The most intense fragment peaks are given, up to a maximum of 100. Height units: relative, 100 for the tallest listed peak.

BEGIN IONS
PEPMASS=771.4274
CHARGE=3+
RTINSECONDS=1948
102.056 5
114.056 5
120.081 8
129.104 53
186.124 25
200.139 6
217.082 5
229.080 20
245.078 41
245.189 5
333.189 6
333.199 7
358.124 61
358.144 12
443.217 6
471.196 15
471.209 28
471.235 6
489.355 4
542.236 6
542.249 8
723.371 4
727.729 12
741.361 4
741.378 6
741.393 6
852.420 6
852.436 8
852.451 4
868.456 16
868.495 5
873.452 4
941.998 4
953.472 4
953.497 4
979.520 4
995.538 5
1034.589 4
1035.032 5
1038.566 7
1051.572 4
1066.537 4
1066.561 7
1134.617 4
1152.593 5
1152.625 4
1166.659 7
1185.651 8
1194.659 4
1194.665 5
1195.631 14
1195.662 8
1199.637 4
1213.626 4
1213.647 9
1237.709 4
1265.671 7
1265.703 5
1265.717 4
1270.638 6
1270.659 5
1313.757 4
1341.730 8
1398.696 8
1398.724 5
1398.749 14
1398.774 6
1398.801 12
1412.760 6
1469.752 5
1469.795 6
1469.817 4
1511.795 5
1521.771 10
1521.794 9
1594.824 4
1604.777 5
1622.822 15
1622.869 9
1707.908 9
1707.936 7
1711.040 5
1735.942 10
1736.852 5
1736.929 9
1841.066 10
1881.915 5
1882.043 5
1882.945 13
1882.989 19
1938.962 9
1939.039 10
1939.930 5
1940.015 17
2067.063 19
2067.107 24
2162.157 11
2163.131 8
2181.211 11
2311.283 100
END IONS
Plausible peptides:
1. (+42.01)-ADEIAKAQVARPGGDTIFGKII (99%)
Chemical formula: C103H170N28O32
Monoisotopic mass: 2311.2536 Da
Precursor mass error: +2.9 ppm
Bond coverage: 13 of 21
Protein match: Adenosine 5'-monophosphoramidase HINT1 (HINT1, P49773)
Location: 2-23
Species: Homo sapiens
Measured neutral mass: 2311.260 Da
Order not shown by the fragments: K6-A7, Q8-R11, P12-D15
Assigned peaks:
102.056 → imm(E)
114.056 → b1
120.081 → imm(F)
229.080 → b2
245.189 → y2
358.124 → b3
443.217 → a4
471.209 → b4
542.249 → b5
723.371 → b7-H2O
741.378 → b7
852.420 → b8-NH3
868.456 → b17²⁺
941.998 → b18²⁺
1195.631 → b11
1521.771 → b15
1594.824 → a16
1604.777 → b16-H2O
1622.822 → b16
1882.945 → b18
1940.015 → b19
2163.131 → b21-H2O
2181.211 → y21-H2O

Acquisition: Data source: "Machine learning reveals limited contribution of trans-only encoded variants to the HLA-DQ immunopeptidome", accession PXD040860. The material is from Homo sapiens. Experimental condition: run type: fraction series; strain: IHW09090; material: HLA-homozygous B lymphoblastoid cells; medium: RPMI with 15% fetal bovine serum and sodium pyruvate; extract: HLA-DQ-bound peptides (SPVL3 antibody affinity eluate); fraction: RP-HPLC fraction 24. Which protease was used? None; the peptides were measured undigested. The data come from TripleTOF 5600.